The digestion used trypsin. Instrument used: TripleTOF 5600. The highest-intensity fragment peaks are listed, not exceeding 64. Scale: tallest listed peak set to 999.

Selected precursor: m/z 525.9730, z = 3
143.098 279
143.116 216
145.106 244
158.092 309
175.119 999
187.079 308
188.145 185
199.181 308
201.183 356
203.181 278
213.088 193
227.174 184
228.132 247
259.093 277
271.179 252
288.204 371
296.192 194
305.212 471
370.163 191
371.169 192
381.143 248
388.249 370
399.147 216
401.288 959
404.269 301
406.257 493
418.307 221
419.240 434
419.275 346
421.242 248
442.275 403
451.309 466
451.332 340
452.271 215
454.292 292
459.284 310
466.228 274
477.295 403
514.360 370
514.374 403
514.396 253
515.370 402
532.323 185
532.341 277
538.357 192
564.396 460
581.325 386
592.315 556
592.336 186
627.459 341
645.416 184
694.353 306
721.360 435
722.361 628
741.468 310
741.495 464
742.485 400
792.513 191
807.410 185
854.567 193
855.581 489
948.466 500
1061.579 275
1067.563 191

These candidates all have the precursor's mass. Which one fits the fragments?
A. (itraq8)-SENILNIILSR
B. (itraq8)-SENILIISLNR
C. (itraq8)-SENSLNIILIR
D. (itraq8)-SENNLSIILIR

C
b and y ion matches: 1 for A, 1 for B, 7 for C and 5 for D.

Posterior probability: 0.98
Interpreted peaks: 175.12 y1 +R | 288.20 y2 +I | 401.29 y3 +L | 514.37 y4 +I | 627.46 y5 +I | 741.50 y6 +N | 722.36 b4 | 158.09 y1-NH3 | 271.18 y2-NH3 | 419.28 y7-NH3(2+) | 305.21 whole tag